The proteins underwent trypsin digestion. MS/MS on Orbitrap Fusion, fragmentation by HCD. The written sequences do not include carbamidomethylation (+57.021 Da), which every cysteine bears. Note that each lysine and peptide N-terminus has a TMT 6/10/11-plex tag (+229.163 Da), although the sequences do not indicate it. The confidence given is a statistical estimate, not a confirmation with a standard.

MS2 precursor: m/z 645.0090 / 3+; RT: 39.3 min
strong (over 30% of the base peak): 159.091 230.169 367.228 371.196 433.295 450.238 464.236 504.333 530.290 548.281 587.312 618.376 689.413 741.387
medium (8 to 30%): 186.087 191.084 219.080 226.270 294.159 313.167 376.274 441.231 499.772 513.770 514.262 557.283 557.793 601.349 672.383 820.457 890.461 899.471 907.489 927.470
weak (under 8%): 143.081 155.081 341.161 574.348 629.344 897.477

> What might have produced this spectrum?
1. HYGPGWVSMANAGK 99%

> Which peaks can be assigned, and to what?
155.081 -> internal GP, 159.091 -> immonium W, 186.087 -> internal AN, 191.084 -> internal SM-CO, 219.080 -> internal SM, 230.169 -> whole tag, 294.159 -> b3^2+, 341.161 -> internal PGW, 367.228 -> b1, 371.196 -> b5^2+, 376.274 -> y1, 433.295 -> y2, 464.236 -> b6^2+, 504.333 -> y3, 513.770 -> b7^2+, 530.290 -> b2, 548.281 -> b8-H2O^2+, 557.283 -> b8^2+, 587.312 -> b3, 601.349 -> y4-NH3, 618.376 -> y4, 672.383 -> y5-NH3, 689.413 -> y5, 741.387 -> b5, 820.457 -> y6, 890.461 -> y7-NH3, 899.471 -> a6, 907.489 -> y7, 927.470 -> b6

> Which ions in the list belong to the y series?
y1, y2, y3, y4, y5, y6 and y7.

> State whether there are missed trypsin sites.
There are none.

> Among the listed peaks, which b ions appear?
b1, b2, b3, b5, b6, b7 and b8.